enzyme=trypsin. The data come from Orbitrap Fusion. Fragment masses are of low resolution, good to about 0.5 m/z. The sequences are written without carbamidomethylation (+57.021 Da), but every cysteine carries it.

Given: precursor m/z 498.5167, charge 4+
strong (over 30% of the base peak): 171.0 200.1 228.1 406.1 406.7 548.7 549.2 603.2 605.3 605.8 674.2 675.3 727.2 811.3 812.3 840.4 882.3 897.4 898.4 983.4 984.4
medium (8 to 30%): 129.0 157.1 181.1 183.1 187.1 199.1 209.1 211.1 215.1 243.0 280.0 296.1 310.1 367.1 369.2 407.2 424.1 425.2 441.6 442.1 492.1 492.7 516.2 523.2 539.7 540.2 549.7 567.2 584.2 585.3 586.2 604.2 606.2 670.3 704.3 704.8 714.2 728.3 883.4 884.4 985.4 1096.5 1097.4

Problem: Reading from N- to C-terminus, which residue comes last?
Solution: Arginine, written R.

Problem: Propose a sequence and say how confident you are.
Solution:
#1 LNIENPTILTAHASFHGR, probability 99%

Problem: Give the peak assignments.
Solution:
200.1 → a2
211.1 → b2-NH3
215.1 → y2-NH3
228.1 → b2
369.2 → y3
406.1 → y7(2+)
441.6 → y8(2+)
492.1 → y9(2+)
516.2 → y4
539.7 → y10-H2O(2+)
549.2 → y10(2+)
567.2 → b5-NH3
584.2 → b5
603.2 → y5
604.2 → y5+i
605.3 → y11(2+)
674.2 → y6
675.3 → y6+i
704.3 → y13(2+)
811.3 → y7
812.3 → y7+i
882.3 → y8
883.4 → y8+i
983.4 → y9
1096.5 → y10
1097.4 → y10+i

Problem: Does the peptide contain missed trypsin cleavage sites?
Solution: No missed sites.

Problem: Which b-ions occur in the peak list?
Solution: b2 and b5.

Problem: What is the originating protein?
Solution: Acetylornithine aminotransferase (argD, Q111I1), residues 139 to 156.